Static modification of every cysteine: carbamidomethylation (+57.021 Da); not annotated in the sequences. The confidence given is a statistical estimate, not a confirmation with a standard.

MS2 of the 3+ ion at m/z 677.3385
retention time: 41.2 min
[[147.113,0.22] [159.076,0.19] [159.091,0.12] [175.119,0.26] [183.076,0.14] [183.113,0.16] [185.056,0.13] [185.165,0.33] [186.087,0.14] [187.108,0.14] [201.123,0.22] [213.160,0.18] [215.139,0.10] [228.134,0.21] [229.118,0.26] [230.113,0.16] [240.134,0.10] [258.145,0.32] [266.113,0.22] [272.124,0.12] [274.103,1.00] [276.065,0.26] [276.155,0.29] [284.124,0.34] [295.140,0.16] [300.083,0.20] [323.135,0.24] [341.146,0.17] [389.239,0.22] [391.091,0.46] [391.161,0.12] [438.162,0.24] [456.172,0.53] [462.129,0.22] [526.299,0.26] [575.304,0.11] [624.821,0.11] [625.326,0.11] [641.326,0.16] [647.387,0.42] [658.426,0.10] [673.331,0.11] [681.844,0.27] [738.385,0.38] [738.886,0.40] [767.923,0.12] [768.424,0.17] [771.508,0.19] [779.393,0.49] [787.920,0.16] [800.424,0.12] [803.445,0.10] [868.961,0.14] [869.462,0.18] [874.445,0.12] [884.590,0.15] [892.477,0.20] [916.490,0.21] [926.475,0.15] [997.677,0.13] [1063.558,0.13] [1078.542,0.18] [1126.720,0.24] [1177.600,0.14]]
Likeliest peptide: [Gln->pyro-Glu]-QATGDVLNANFFKDHLEK (0.99)
Bond coverage: 15 of 17
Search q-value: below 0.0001
Protein match: Metal-dependent carboxypeptidase (VSAL_I1800, B6ENJ5)
Protein positions: 473-490
Species: Aliivibrio salmonicida
Fragment ions: 274.103 int. TGD; 456.172 b5; 738.886 y12++ M+1; 738.385 y12++; 284.124 b3; 258.145 y2-H2O; 276.155 y2; 681.844 y11++; 526.299 y4; 323.135 b4-H2O; 438.162 b5-H2O; 147.113 y1; 389.239 y3; 266.113 b3-H2O; 916.490 y7; 341.146 b4; 230.113 int. ATG; 641.326 y5; 787.920 y13++; 183.076 b2; 1177.600 y9; 1063.558 y8; 272.124 int. GDV; 625.326 y10++ M+1; 624.821 y10++; 673.331 y11-NH3++
Probable co-eluting peptide: DCDALGFADIEK (2+), giving 276.065 b2; 391.091 b3; 462.129 b4; 575.304 y5; 779.393 y7; 892.477 y8; 1078.542 y10

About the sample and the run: The sample derives from Aliivibrio salmonicida LFI1238. Conditions of this sample: strain: LFI1238; medium: minimal medium with 1% beta-chitin as sole carbon source; time: mid-exponential phase. Digestion: trypsin. Mass spectrometer Q Exactive, fragmentation HCD.